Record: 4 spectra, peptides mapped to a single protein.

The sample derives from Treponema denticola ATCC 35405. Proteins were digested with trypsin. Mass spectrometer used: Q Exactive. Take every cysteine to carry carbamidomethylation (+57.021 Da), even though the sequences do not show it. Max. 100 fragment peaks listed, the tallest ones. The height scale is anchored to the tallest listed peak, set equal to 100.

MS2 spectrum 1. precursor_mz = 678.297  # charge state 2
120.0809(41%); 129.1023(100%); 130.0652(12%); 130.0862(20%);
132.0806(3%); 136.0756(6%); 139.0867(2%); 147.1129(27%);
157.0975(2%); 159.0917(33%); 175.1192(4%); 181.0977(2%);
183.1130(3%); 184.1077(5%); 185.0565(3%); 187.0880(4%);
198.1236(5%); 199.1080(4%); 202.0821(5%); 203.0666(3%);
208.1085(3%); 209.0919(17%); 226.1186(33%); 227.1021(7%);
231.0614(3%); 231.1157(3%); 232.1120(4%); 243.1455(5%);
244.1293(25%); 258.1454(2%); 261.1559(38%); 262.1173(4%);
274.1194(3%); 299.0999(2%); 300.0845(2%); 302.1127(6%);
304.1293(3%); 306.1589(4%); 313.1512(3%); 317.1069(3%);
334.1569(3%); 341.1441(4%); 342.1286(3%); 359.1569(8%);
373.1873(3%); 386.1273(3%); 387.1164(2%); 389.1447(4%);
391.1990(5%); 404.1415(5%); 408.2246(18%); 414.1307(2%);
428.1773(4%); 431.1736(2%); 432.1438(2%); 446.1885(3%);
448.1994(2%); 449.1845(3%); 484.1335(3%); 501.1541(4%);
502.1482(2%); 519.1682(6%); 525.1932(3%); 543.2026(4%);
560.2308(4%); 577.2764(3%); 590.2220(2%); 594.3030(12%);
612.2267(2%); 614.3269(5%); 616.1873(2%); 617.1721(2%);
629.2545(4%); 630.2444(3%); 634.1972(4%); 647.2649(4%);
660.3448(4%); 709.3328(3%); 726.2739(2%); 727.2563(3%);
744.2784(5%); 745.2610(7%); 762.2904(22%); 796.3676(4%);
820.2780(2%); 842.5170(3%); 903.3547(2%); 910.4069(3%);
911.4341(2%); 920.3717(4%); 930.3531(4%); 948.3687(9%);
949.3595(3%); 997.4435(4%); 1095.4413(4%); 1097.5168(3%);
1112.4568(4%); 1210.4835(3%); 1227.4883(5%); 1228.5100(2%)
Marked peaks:
* 147.1129 = y1
* 261.1559 = y2
* 408.2246 = y3
* 594.3030 = y4
* 709.3328 = y5
* 796.3676 = y6
* 910.4069 = y7
* 997.4435 = y8
* 1112.4568 = y9
* 1227.4883 = y10
* 244.1293 = b2
* 359.1569 = b3
* 446.1885 = b4
* 560.2308 = b5
* 647.2649 = b6
* 762.2904 = b7
* 948.3687 = b8
* 1095.4413 = b9
* 129.1023 = y1-H2O
* 130.0862 = y1-NH3
* 243.1455 = y2-H2O
* 391.1990 = y3-NH3
* 577.2764 = y4-NH3
* 226.1186 = b2-H2O
* 227.1021 = b2-NH3
* 341.1441 = b3-H2O
* 342.1286 = b3-NH3
* 428.1773 = b4-H2O
* 543.2026 = b5-NH3
* 629.2545 = b6-H2O
* 744.2784 = b7-H2O
* 745.2610 = b7-NH3
* 930.3531 = b8-H2O
* 920.3717 = a8
* 185.0565 = int DS-H2O
* 202.0821 = int SN
* 203.0666 = int DS
* 231.0614 = int DD
* 262.1173 = int FN
* 274.1194 = int DW-CO
* 299.0999 = int DSN-H2O
* 302.1127 = int DW
* 306.1589 = int WF-CO
* 317.1069 = int DSN
* 334.1569 = int WF
* 389.1447 = int SDW
* 404.1415 = int DSNS
* 448.1994 = int WFN
* 449.1845 = int DWF
* 120.0809 = Imm-F
* 159.0917 = Imm-W
Possible sequences:
1) KDDSNSDWFNK | 99%

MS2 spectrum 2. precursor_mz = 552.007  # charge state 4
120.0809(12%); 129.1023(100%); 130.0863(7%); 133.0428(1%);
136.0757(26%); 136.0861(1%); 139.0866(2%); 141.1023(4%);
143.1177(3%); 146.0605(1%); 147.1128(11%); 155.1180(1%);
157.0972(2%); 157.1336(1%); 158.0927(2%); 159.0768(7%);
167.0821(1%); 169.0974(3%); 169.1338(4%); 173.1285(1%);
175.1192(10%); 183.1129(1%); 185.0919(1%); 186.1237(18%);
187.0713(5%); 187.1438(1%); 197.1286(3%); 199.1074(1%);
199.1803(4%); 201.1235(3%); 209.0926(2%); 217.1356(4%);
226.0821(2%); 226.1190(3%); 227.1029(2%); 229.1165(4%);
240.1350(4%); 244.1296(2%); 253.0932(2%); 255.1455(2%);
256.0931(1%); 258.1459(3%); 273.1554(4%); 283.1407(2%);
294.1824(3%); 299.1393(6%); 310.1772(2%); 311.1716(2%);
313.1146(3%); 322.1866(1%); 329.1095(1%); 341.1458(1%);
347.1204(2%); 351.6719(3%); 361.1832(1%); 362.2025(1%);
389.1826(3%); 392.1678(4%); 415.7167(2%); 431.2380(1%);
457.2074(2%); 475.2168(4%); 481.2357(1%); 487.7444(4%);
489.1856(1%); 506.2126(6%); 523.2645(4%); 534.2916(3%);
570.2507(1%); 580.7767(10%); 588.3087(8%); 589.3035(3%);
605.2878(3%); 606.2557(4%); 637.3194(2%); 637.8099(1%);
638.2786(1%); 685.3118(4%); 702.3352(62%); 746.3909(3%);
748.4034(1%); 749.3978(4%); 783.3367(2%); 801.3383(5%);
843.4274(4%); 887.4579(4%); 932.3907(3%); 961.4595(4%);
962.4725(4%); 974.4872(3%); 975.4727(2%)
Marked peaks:
* 175.1192 = y1
* 392.1678 = y3
* 506.2126 = y4
* 605.2878 = y5
* 702.3352 = y6
* 351.6719 = y6 2+
* 415.7167 = y7 2+
* 887.4579 = y8
* 974.4872 = y9
* 487.7444 = y9 2+
* 523.2645 = y10 2+
* 580.7767 = y11 2+
* 637.3194 = y12 2+
* 570.2507 = b4
* 801.3383 = b7
* 932.3907 = b8
* 158.0927 = y1-NH3
* 489.1856 = y4-NH3
* 685.3118 = y6-NH3
* 783.3367 = b7-H2O
* 299.1393 = a2
* 255.1455 = int SGK-H2O
* 273.1554 = int SGK
* 311.1716 = int PVN
* 347.1204 = int DSGS
* 389.1826 = int GSMI
* 133.0428 = Imm-C(cam)
* 136.0757 = Imm-Y
Possible sequences:
1) YYKDSGSMIDASGKPVNGCR | 99%

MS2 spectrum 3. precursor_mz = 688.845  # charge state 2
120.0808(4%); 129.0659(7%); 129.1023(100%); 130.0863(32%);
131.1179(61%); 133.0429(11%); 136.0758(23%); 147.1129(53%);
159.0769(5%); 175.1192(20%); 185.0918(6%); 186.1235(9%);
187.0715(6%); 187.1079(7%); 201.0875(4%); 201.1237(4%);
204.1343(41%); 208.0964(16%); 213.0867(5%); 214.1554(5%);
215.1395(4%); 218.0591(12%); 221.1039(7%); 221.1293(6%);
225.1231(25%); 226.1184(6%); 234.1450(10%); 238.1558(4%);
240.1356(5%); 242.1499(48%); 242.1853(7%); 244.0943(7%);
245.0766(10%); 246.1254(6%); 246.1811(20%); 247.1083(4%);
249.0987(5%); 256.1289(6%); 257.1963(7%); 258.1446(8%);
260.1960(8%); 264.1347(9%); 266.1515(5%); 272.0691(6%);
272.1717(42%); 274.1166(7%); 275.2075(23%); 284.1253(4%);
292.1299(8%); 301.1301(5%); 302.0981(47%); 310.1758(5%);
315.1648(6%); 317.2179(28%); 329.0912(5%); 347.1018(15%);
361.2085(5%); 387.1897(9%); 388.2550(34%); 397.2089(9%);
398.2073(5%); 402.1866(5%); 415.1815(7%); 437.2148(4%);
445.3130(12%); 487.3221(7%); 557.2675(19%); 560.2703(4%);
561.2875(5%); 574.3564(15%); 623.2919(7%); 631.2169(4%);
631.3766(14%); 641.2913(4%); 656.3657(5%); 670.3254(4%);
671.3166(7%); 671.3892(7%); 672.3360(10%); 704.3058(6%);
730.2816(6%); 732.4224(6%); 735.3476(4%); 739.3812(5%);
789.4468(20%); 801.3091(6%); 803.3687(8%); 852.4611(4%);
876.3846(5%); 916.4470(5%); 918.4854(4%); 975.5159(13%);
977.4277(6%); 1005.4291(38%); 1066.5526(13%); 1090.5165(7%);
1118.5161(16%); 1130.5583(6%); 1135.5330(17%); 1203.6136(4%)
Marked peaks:
* 147.1129 = y1
* 204.1343 = y2
* 317.2179 = y3
* 388.2550 = y4
* 487.3221 = y5
* 574.3564 = y6
* 631.3766 = y7
* 732.4224 = y8
* 789.4468 = y9
* 918.4854 = y10
* 975.5159 = y11
* 1135.5330 = y12
* 242.1499 = b2
* 129.1023 = y1-H2O
* 130.0863 = y1-NH3
* 186.1235 = y2-H2O
* 187.1079 = y2-NH3
* 1118.5161 = y12-NH3
* 623.2919 = y13-H2O 2+
* 225.1231 = b2-NH3
* 214.1554 = a2
* 240.1356 = int SVA-H2O
* 244.0943 = int GEG
* 258.1446 = int SVA
* 315.1648 = int GSVA
* 329.0912 = int CGE-H2O
* 347.1018 = int CGE
* 133.0429 = Imm-C(cam)
Possible sequences:
1) LQCGEGTGSVALGK | 99%

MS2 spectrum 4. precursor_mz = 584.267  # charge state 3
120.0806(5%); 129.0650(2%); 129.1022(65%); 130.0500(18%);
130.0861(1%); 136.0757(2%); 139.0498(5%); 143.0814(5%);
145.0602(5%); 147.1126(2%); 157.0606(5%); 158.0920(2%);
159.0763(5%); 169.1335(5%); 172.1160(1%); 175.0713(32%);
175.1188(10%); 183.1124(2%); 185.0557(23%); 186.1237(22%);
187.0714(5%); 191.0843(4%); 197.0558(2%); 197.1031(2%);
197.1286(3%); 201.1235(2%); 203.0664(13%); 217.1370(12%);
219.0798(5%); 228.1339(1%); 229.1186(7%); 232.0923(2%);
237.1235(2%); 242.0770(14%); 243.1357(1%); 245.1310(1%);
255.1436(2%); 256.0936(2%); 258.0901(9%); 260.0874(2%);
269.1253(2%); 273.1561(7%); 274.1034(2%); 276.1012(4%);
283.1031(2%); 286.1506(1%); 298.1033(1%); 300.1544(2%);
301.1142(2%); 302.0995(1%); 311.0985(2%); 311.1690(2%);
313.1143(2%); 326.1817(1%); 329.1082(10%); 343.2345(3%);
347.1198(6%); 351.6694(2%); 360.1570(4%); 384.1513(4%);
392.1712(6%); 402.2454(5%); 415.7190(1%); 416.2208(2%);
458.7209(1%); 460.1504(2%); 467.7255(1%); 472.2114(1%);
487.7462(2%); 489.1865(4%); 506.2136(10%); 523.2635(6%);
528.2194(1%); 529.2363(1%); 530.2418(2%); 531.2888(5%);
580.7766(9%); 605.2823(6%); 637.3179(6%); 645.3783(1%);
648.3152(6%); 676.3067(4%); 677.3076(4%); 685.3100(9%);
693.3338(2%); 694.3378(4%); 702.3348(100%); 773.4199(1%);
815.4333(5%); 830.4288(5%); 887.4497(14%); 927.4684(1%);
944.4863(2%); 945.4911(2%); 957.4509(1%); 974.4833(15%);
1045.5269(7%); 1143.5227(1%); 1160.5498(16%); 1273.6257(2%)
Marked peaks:
* 175.1188 = y1
* 392.1712 = y3
* 506.2136 = y4
* 605.2823 = y5
* 702.3348 = y6
* 351.6694 = y6 2+
* 830.4288 = y7
* 415.7190 = y7 2+
* 887.4497 = y8
* 974.4833 = y9
* 487.7462 = y9 2+
* 1045.5269 = y10
* 523.2635 = y10 2+
* 1160.5498 = y11
* 580.7766 = y11 2+
* 1273.6257 = y12
* 637.3179 = y12 2+
* 203.0664 = b2
* 260.0874 = b3
* 347.1198 = b4
* 158.0920 = y1-NH3
* 489.1865 = y4-NH3
* 685.3100 = y6-NH3
* 957.4509 = y9-NH3
* 1143.5227 = y11-NH3
* 185.0557 = b2-H2O
* 242.0770 = b3-H2O
* 329.1082 = b4-H2O
* 460.1504 = b5-H2O
* 175.0713 = a2
* 232.0923 = a3
* 145.0602 = int SG
* 159.0763 = int AS
* 169.1335 = int PV-CO
* 186.1237 = int GK
* 187.0714 = int DA
* 191.0843 = int SM-CO
* 197.1286 = int PV
* 201.1235 = int ID-CO
* 217.1370 = int MI-CO
* 219.0798 = int SM
* 229.1186 = int ID
* 245.1310 = int MI
* 255.1436 = int SGK-H2O
* 256.0936 = int DAS-H2O
* 258.0901 = int GSM-H2O
* 273.1561 = int SGK
* 274.1034 = int DAS
* 276.1012 = int GSM
* 300.1544 = int IDA
* 311.1690 = int PVN
* 360.1570 = int MID
* 528.2194 = int PVNGC
Possible sequences:
1) DSGSMIDASGKPVNGCR | 99%

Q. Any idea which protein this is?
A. Uncharacterized protein (TDE_2779, Q73IZ8).

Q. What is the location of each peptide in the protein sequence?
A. LQCGEGTGSVALGK (70-83), YYKDSGSMIDASGKPVNGCR (189-208), DSGSMIDASGKPVNGCR (192-208), KDDSNSDWFNK (223-233).

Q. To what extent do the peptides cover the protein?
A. A total of 45 of 265 residues (17%).